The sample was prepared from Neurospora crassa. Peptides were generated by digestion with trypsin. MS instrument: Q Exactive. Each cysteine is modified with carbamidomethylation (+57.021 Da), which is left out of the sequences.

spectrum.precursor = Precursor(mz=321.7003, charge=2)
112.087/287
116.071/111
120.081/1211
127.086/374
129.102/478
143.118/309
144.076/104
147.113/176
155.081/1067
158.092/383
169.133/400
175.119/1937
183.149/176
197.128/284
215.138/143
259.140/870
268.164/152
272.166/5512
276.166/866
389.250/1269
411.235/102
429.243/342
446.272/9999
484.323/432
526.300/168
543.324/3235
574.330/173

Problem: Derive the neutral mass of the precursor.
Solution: The expression (m/z − 1.00728) × 2 evaluates to 641.386 Da.

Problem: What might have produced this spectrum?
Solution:
1. VPGGGKK (confidence 98%)

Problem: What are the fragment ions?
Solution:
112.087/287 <unknown>
116.071/111 <unknown>
120.081/1211 <unknown>
127.086/374 <PG-CO internal>
129.102/478 <y1-H2O+>
143.118/309 <unknown>
144.076/104 <unknown>
147.113/176 <y1+>
155.081/1067 <PG internal>
158.092/383 <unknown>
169.133/400 <a2+>
175.119/1937 <unknown>
183.149/176 <unknown>
197.128/284 <b2+>
215.138/143 <unknown>
259.140/870 <unknown>
268.164/152 <unknown>
272.166/5512 <y6++>
276.166/866 <unknown>
389.250/1269 <y4+>
411.235/102 <unknown>
429.243/342 <y5-NH3+>
446.272/9999 <y5+>
484.323/432 <unknown>
526.300/168 <y6-NH3+>
543.324/3235 <y6+>
574.330/173 <unknown>

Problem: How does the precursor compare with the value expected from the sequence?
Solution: Calculated m/z 321.7003 implies an error of 0.0 ppm.